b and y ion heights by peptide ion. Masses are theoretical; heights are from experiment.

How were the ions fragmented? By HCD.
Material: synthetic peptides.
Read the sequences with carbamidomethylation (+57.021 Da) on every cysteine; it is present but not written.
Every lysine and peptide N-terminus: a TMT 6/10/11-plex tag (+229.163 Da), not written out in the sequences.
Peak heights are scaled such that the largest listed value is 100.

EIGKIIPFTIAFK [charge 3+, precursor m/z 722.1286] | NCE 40
359.213|25 <b1>;
376.276|46 <y1>;
443.792|66 <b4²⁺>;
472.297|10 <b2>;
500.334|100 <b5²⁺>;
523.344|39 <y2>;
529.318|8 <b3>;
556.876|80 <b6²⁺>;
594.381|51 <y3>;
605.402|5 <b7²⁺>;
678.936|15 <b8²⁺>;
707.465|29 <y4>;
729.460|25 <b9²⁺>;
786.002|6 <b10²⁺>;
808.513|24 <y5>;
821.521|4 <b11²⁺>;
847.044|3 <y11²⁺>;
886.576|21 <b4>;
903.586|5 <y12²⁺>;
955.581|21 <y6>;
999.660|17 <b5>;
1052.634|59 <y7>;
1112.744|14 <b6>;
1165.718|5 <y8>;
1278.802|4 <y9>

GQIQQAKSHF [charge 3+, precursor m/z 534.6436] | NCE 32
166.086|11 <y1>;
303.145|26 <y2>;
374.221|4 <y4²⁺>;
390.177|20 <y3>;
409.740|7 <y5²⁺>;
415.250|52 <b2>;
528.334|58 <b3>;
606.877|100 <b7²⁺>;
650.393|93 <b8²⁺>;
656.393|38 <b4>;
718.922|10 <b9²⁺>;
747.435|19 <y4>;
784.451|14 <b5>;
818.472|23 <y5>;
946.531|17 <y6>

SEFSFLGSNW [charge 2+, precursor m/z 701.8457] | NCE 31
205.097|13 <y1>;
317.202|2 <b1>;
319.140|14 <y2>;
406.172|1 <y3>;
446.245|8 <b2>;
463.194|2 <y4>;
576.278|2 <y5>;
593.313|14 <b3>;
680.345|41 <b4>;
827.414|100 <b5>;
940.498|50 <b6>;
997.519|30 <b7>;
1084.551|21 <b8>;
1198.594|16 <b9>

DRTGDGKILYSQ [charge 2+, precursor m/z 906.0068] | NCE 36
147.076|5 <y1>;
234.108|3 <y2>;
345.197|15 <b1>;
501.298|9 <b2>;
594.841|24 <b7²⁺>;
651.383|31 <b8²⁺>;
659.367|5 <b4>;
707.925|43 <b9²⁺>;
733.912|36 <y11²⁺>;
774.394|100 <b5>;
789.456|30 <b10²⁺>;
831.416|5 <b6>;
832.972|17 <b11²⁺>;
1037.619|49 <y7>;
1310.715|7 <y10>

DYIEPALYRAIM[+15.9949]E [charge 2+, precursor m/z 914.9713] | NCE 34
148.060|3 <y1>;
295.096|13 <y2>;
345.197|100 <b1>;
408.180|3 <y3>;
508.260|68 <b2>;
621.345|52 <b3>;
675.866|33 <b9²⁺>;
711.385|11 <b10²⁺>;
750.387|97 <b4>;
767.927|19 <b11²⁺>;
798.381|2 <y6>;
841.445|6 <b12²⁺>;
918.477|30 <b6>;
1031.561|24 <b7>;
1079.555|21 <y9>;
1194.624|5 <b8>;
1208.598|6 <y10>;
1321.682|3 <y11>;
1421.763|13 <b10>;
1484.745|5 <y12>

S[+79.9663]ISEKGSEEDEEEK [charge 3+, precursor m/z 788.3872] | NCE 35
376.276|98 <y1>;
397.169|49 <b1>;
505.318|40 <y2>;
634.361|41 <y3>;
678.844|11 <b8²⁺>;
726.327|10 <b4>;
743.366|18 <b9²⁺>;
763.404|100 <y4>;
800.879|24 <b10²⁺>;
819.417|40 <y10²⁺>;
878.430|37 <y5>;
883.938|14 <y11²⁺>;
927.454|56 <y12²⁺>;
983.997|42 <y13²⁺>;
1007.473|30 <y6>;
1280.569|42 <y9>;
1356.681|12 <b8>

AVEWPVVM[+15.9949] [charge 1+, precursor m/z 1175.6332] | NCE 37
166.053|3 <y1>;
265.122|7 <y2>;
301.207|26 <b1>;
400.276|27 <b2>;
461.243|4 <y4>;
529.318|100 <b3>;
715.398|32 <b4>;
812.450|8 <b5>;
911.519|8 <b6>;
1010.587|2 <b7>

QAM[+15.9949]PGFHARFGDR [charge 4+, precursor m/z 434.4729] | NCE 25
120.081|1 <immonium F>;
175.119|8 <y1>;
358.229|13 <b1>;
361.191|1 <y6²⁺>;
387.197|13 <y10³⁺>;
429.266|60 <b2>;
429.720|5 <y7²⁺>;
503.254|8 <y8²⁺>;
531.765|13 <y9²⁺>;
576.301|8 <b3>;
580.291|100 <y10²⁺>

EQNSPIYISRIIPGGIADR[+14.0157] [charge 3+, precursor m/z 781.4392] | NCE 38
189.135|100 <y1>;
304.162|2 <y2>;
350.193|8 <y7²⁺>;
359.213|20 <b1>;
375.199|2 <y3>;
487.271|10 <b2>;
488.283|4 <y4>;
541.327|1 <y10²⁺>;
545.304|3 <y5>;
584.844|4 <y11²⁺>;
601.314|11 <b3>;
602.326|8 <y6>;
641.385|3 <y12²⁺>;
688.346|22 <b4>;
699.378|50 <y7>;
709.385|20 <b10²⁺>;
722.917|4 <y13²⁺>;
765.927|9 <b11²⁺>;
779.459|2 <y14²⁺>;
812.462|12 <y8>;
822.470|17 <b12²⁺>;
827.986|8 <y15²⁺>;
871.502|8 <y16²⁺>;
898.483|26 <b6>;
899.507|9 <b14²⁺>;
925.547|14 <y9>;
928.017|13 <b15²⁺>;
928.523|20 <y17²⁺>;
984.559|9 <b16²⁺>;
992.552|13 <y18²⁺>;
1020.078|3 <b17²⁺>;
1061.547|13 <b7>;
1077.591|27 <b18²⁺>;
1174.631|4 <b8>